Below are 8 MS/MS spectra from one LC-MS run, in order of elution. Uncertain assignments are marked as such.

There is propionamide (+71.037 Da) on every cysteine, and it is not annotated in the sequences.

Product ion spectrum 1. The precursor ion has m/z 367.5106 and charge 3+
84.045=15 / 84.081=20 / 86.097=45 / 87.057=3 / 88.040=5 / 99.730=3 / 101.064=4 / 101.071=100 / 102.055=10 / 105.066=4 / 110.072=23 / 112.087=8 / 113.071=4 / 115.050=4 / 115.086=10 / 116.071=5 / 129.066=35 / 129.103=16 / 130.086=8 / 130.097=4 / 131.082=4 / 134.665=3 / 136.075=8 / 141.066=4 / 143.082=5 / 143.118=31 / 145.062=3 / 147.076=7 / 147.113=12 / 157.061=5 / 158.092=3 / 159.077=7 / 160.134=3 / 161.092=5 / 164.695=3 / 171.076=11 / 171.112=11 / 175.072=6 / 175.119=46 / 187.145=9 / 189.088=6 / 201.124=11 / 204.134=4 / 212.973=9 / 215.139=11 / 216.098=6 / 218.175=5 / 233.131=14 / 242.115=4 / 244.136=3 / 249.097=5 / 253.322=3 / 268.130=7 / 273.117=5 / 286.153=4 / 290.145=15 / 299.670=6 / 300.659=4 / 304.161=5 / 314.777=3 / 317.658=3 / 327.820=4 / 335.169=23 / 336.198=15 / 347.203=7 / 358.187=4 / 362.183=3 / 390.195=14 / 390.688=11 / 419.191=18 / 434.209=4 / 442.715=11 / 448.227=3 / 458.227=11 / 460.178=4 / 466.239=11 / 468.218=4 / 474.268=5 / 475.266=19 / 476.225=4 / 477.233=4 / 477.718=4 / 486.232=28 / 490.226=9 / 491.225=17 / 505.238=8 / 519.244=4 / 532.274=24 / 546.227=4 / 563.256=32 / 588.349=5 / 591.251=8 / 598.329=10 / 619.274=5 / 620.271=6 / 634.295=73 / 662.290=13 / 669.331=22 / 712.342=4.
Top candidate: GASSQHLEDR selected as M+1 (prob. 0.99)
Elemental formula: C43H70N16O18 | Protein match: NADH:ubiquinone oxidoreductase subunit V3 (NDUFV3, A0A3Q1N7L1)
Peak identities: y1 at 175.119 | y2 at 290.145 | y3 at 419.191 | y4 at 532.274 | y5 at 669.331 | y5^2 at 335.169 | y7^2 at 442.715 | y8^2 at 486.232 | b2 at 129.066 | b3 at 216.098 | y1-17 at 158.092 | y2-17 at 273.117 | y6-18^2 at 390.195 | y6-17^2 at 390.688 | y8-17^2 at 477.718 | a2 at 101.071 | AS-28 internal at 131.082 | AS-18 internal at 141.066 | SS-28 internal at 147.076 | SS-18 internal at 157.061 | AS internal at 159.077 | SS internal at 175.072 | SQHL internal at 466.239 | E-18 immonium at 84.045 | L/I immonium at 86.097 | D immonium at 88.040 | E immonium at 102.055 | H immonium at 110.072 | R-17 immonium at 112.087

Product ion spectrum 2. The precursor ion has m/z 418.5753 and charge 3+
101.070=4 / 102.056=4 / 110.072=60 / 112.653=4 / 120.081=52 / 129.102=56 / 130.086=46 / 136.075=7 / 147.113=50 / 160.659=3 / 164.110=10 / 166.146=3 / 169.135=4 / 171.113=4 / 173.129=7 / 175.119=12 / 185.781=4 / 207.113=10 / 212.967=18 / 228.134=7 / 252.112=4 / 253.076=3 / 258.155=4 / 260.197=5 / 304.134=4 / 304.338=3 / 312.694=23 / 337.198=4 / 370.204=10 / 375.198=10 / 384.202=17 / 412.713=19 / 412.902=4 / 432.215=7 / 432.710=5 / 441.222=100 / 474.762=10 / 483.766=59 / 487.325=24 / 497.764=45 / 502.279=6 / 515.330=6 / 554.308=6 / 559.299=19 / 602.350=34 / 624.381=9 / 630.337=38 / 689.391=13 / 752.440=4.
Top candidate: RTPFGAHGGLLK (prob. 0.75)
Peak identities: y1 at 147.113 | y2 at 260.197 | y5 at 487.325 | y6 at 624.381 | y6^2 at 312.694 | y8 at 752.440 | b2 at 258.155 | b4 at 502.279 | b5 at 559.299 | b6 at 630.337 | b7^2 at 384.202 | b8^2 at 412.713 | b9^2 at 441.222 | b10^2 at 497.764 | b11^2 at 554.308 | y1-18 at 129.102 | y1-17 at 130.086 | b3-18 at 337.198 | b7-18^2 at 375.198 | b9-18^2 at 432.215 | b9-17^2 at 432.710 | p-17^3 at 412.902 | GL internal at 171.113 | GGL internal at 228.134 | HGG internal at 252.112 | H immonium at 110.072 | F immonium at 120.081

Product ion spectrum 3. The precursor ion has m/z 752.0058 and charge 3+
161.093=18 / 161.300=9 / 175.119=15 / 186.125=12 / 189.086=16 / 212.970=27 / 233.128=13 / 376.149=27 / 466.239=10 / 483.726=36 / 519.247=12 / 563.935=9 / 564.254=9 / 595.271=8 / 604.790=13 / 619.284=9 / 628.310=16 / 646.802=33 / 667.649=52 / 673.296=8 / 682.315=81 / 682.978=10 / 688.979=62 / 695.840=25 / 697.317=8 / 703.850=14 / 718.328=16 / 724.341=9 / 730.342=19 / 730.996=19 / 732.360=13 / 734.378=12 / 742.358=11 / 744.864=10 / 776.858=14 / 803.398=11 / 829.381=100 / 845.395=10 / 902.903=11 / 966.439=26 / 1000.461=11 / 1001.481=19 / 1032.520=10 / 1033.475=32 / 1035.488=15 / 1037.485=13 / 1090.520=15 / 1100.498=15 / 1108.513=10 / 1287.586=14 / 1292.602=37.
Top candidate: TSPYDHM[+15.9949]LPSAAHFSEYAGR selected as M+1 (prob. 0.98)
Elemental formula: C99H141N27O32S | Protein match: Sulfurtransferase (MPST, A0A3Q1M9D2)
Peak identities: y1 at 175.119 | y4 at 466.239 | y6 at 682.315 | y7 at 829.381 | y8 at 966.439 | y8^2 at 483.726 | y9 at 1037.485 | y9^2 at 519.247 | y10 at 1108.513 | y12 at 1292.602 | y12^2 at 646.802 | y14^2 at 776.858 | y15^2 at 845.395 | y16^2 at 902.903 | y18^3 at 688.979 | b2 at 189.086 | y10-18 at 1090.520 | y14-64^2 at 744.864 | b10-18^2 at 564.254 | a2 at 161.093 | p-64^3 at 730.342 | PYD internal at 376.149

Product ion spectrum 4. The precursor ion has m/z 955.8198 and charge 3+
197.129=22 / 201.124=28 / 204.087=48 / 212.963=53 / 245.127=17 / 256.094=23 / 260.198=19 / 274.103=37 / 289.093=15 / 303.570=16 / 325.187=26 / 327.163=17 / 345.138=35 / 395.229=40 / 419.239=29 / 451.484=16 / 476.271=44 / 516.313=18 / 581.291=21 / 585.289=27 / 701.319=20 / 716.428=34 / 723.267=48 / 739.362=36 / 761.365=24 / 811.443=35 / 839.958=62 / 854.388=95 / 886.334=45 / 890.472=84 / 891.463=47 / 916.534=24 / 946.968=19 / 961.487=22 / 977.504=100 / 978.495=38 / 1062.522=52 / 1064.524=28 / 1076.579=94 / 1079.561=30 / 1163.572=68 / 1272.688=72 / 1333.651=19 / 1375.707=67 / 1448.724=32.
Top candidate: DSAAPSPIPPADSISADPVVSPSTSVPFR selected as M+1 (prob. 0.90)
Elemental formula: C126H198N32O44 | Protein match: peptidylprolyl isomerase (FKBP15, A0AAA9TG77)
Peak identities: y3 at 419.239 | y8 at 890.472 | y9 at 977.504 | y10 at 1076.579 | y12 at 1272.688 | b3 at 274.103 | b4 at 345.138 | b8 at 739.362 | b3-18 at 256.094 | SAAP internal at 327.163 | PSPI internal at 395.229 | PPADSI internal at 581.291

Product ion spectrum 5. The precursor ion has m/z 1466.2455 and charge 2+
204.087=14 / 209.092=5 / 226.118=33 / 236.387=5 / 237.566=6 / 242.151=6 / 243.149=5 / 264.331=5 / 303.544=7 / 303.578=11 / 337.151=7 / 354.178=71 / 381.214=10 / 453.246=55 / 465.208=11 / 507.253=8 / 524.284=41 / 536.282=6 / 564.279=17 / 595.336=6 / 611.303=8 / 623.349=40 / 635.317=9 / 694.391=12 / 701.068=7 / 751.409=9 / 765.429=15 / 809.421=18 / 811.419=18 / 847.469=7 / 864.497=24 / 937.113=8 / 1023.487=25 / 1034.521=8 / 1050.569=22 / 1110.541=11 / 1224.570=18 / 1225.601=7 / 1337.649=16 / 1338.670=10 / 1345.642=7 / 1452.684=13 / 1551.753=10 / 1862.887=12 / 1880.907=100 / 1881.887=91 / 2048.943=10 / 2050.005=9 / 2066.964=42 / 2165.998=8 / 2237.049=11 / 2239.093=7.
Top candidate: IQPQQVAVWPTMVDINSPDSLTEAYK selected as M+1 (prob. 0.90)
Elemental formula: C131H204N32O42S | Protein match: Peroxisomal acyl-coenzyme A oxidase 1 (ACOX1, Q3SZP5)
Peak identities: y3 at 381.214 | y5 at 611.303 | y7 at 811.419 | y9 at 1023.487 | y10 at 1110.541 | y11 at 1224.570 | y12 at 1337.649 | y13 at 1452.684 | y14 at 1551.753 | y17 at 1880.907 | y18 at 2066.964 | y20 at 2237.049 | b2 at 242.151 | b6 at 694.391 | b7 at 765.429 | b8 at 864.497 | b9 at 1050.569 | y17-18 at 1862.887 | y18-18 at 2048.943 | b8-17 at 847.469 | QP internal at 226.118 | QPQ internal at 354.178 | PQQV internal at 453.246 | PQQVA internal at 524.284 | PQQVAV internal at 623.349

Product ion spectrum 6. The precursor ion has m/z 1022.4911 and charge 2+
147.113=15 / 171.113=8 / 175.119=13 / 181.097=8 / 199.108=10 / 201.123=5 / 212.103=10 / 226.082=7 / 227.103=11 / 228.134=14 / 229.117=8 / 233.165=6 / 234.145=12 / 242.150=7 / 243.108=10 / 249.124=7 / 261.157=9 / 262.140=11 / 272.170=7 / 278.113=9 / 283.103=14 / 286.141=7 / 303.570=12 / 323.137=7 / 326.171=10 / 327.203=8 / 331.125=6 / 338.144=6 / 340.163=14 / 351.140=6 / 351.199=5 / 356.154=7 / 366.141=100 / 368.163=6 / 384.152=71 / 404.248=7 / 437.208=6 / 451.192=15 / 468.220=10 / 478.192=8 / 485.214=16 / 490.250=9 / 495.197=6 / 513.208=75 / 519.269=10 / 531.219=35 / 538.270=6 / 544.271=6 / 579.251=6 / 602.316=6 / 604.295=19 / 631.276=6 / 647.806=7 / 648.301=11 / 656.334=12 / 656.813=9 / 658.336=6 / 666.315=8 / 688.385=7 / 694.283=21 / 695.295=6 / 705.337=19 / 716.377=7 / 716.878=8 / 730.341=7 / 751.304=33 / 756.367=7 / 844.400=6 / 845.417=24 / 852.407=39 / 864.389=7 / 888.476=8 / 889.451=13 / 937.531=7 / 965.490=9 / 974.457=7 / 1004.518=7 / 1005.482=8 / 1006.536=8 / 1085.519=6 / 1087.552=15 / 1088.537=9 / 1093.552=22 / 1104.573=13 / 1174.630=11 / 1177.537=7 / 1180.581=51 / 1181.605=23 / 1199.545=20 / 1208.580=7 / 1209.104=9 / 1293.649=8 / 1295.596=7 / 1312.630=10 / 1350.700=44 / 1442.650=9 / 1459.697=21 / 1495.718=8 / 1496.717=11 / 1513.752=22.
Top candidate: AN[-17.0265]NTFYGLSAGIFTNDIDK (prob. 0.35); else ANN[-17.0265]TFYGLSAGIFTNDIDK (prob. 0.35)
Peak identities, assuming the first: y1 at 147.113 | y2 at 262.140 | y4 at 490.250 | y5 at 604.295 | y6 at 705.337 | y7 at 852.407 | y8 at 965.490 | y10 at 1093.552 | y11 at 1180.581 | y13 at 1350.700 | y14 at 1513.752 | b3 at 283.103 | b4 at 384.152 | b5 at 531.219 | b6 at 694.283 | b7 at 751.304 | b8 at 864.389 | y9-17 at 1005.482 | y10-18^2 at 538.270 | y14-17 at 1496.717 | b4-18 at 366.141 | b5-18 at 513.208 | a4 at 356.154 | GL internal at 171.113 | LS internal at 201.123 | DI internal at 229.117 | IF-28 internal at 233.165 | AGI internal at 242.150 | TF internal at 249.124 | IF internal at 261.157 | TND internal at 331.125 | FYG internal at 368.163 | FTND internal at 478.192

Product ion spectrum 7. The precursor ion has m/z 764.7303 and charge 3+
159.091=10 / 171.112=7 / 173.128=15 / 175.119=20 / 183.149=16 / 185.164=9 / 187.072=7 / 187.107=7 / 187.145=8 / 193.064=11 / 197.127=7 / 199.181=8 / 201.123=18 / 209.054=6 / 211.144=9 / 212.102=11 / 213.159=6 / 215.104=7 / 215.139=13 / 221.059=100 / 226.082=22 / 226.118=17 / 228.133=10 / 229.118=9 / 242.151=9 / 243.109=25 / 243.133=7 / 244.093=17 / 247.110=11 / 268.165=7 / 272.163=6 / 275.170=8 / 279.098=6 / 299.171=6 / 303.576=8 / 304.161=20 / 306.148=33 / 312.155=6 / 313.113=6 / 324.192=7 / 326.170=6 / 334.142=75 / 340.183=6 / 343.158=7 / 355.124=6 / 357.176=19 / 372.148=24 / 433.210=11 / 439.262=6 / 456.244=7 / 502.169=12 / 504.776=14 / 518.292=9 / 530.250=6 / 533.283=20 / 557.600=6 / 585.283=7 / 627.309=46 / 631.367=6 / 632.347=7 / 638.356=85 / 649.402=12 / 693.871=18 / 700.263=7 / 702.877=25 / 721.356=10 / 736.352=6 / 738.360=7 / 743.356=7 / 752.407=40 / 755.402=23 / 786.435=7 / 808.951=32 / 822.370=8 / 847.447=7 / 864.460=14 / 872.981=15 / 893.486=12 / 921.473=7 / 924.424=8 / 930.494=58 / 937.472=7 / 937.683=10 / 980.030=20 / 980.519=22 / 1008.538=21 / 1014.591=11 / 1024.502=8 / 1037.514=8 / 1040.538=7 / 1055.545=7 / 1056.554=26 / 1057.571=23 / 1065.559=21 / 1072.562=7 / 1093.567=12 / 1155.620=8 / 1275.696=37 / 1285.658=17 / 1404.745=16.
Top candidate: M[+31.9898]GLVDQLVEPLGPGVKPPEER (prob. 0.85)
Elemental formula: C100H166N26O33S
Peak identities: y1 at 175.119 | y2 at 304.161 | y4 at 530.250 | y5 at 627.309 | y6 at 755.402 | y8^2 at 456.244 | y9 at 1008.538 | y9^2 at 504.776 | y10 at 1065.559 | y10^2 at 533.283 | y12 at 1275.696 | y12^2 at 638.356 | y13 at 1404.745 | y13^2 at 702.877 | y14^2 at 752.407 | y15^2 at 808.951 | y16^2 at 872.981 | y18^2 at 980.030 | b2 at 221.059 | b3 at 334.142 | b4 at 433.210 | b18^2 at 930.494 | y8-18 at 893.486 | y13-18^2 at 693.871 | y16-17^2 at 864.460 | y17-18^2 at 921.473 | y20-17^2 at 1056.554 | a2 at 193.064 | a3 at 306.148 | GL internal at 171.112 | PL-28 internal at 183.149 | LV-28 internal at 185.164 | VE-28 internal at 201.123 | PL internal at 211.144 | GPG internal at 212.102 | LV internal at 213.159 | VE internal at 229.118 | QL internal at 242.151 | DQ internal at 244.093 | PLG internal at 268.165 | VEP internal at 326.170 | EPL internal at 340.183 | VDQ internal at 343.158 | DQL internal at 357.176

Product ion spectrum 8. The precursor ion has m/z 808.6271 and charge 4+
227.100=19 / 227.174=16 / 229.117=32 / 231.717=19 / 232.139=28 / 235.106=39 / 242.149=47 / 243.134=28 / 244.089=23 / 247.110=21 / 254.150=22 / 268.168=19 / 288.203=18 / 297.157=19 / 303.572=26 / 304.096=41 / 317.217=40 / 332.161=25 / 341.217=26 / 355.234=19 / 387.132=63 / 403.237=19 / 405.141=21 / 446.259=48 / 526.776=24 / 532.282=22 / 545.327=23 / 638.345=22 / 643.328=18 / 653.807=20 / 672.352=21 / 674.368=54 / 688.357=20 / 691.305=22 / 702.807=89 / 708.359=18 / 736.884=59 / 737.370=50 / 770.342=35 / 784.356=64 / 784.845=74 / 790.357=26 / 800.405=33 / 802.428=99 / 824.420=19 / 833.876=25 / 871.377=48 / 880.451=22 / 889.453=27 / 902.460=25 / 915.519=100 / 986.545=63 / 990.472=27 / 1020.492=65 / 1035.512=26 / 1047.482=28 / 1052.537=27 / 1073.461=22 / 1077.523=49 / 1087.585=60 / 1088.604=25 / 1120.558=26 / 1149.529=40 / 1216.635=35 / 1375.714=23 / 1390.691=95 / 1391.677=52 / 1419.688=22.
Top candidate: SSPSFSSLHYQDAGNYVCETALQEVEGLK selected as M+1 (prob. 0.80); else SSPSFSSLHYQDAGN[+0.9840]YVCETALQEVEGLK (prob. 0.05)
Protein match: CD166 antigen (ALCAM, Q9BH13)
Peak identities, assuming the first: y3 at 317.217 | y4 at 446.259 | y5 at 545.327 | y6 at 674.368 | y7 at 802.428 | y8 at 915.519 | y9 at 986.545 | y10 at 1087.585 | y11 at 1216.635 | y12 at 1390.691 | b16^2 at 871.377 | DAG internal at 244.089 | PSF internal at 332.161 | CET-18 internal at 387.132 | CET internal at 405.141

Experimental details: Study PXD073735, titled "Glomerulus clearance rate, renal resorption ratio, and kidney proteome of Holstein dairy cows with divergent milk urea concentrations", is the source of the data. Derived from Bos taurus. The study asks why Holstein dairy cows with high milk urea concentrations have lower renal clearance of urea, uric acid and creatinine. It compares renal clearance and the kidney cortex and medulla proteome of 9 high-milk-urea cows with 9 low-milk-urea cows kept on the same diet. Digested with trypsin. MS used: Q Exactive HF.